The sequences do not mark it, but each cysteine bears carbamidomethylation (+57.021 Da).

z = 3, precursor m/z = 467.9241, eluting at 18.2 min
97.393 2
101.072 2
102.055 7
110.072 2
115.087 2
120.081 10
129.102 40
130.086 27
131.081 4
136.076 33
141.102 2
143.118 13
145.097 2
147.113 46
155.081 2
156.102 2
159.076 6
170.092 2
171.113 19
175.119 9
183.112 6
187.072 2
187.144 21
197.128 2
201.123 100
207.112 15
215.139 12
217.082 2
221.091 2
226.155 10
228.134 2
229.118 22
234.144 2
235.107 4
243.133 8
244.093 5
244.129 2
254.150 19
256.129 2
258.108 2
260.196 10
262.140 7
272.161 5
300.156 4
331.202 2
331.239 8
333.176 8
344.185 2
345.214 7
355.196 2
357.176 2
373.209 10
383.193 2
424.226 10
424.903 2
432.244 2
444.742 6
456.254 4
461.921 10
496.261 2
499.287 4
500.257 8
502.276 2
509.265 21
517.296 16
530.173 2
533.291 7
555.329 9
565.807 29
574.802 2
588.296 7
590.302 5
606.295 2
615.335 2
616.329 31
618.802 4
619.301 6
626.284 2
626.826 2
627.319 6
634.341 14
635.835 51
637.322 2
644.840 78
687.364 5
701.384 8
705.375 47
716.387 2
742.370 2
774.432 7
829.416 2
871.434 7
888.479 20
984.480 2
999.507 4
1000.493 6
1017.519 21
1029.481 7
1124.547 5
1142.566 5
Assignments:
102.055  imm E
129.102  y1-18
130.086  y1-17
131.081  GT-28 internal
143.118  a2
147.113  y1
159.076  GT internal
171.113  b2
187.072  GE internal
187.144  TL-28 internal
197.128  TL-18 internal
215.139  TL internal
243.133  LE internal
244.093  EN internal
254.150  b3-18
258.108  GEA internal
260.196  y2
272.161  b3
357.176  LEN internal
444.742  y8^2
461.921  p-18^3
499.287  y5-18
500.257  y9-18^2
509.265  y9^2
517.296  y5
565.807  y10^2
616.329  y11^2
635.835  y12-18^2
644.840  y12^2
701.384  p^2
774.432  y7
888.479  y8
999.507  y9-18
1000.493  y9-17
1017.519  y9
1124.547  b11-18
1142.566  b11
Top candidate: LGTLENEKGEAIK
ID confidence: 99%
Molecular formula: C60H104N16O22 | Bond coverage: 9 of 12 | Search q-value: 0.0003

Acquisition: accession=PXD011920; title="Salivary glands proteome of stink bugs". Comparative proteomics of salivary glands from two phytophagous stink bugs, the invasive brown marmorated stink bug and the native southern green stink bug, to characterise salivary proteins potentially involved in plant-insect interactions. Salivary glands were dissected from mature females of each species and analysed by LC-MS/MS. Salivary glands of four mature females per species dissected, sonicated in extraction buffer, centrifuged; reduced, alkylated, 2D Clean-Up Kit, in-solution trypsin digestion; nanoLC-ESI Q Exactive Plus, positive mode. Conditions of this sample: material: salivary glands (mature females); extract: soluble protein, trypsin digest. Proteins were cut into peptides with trypsin. For these measurements the instrument was Q Exactive Plus.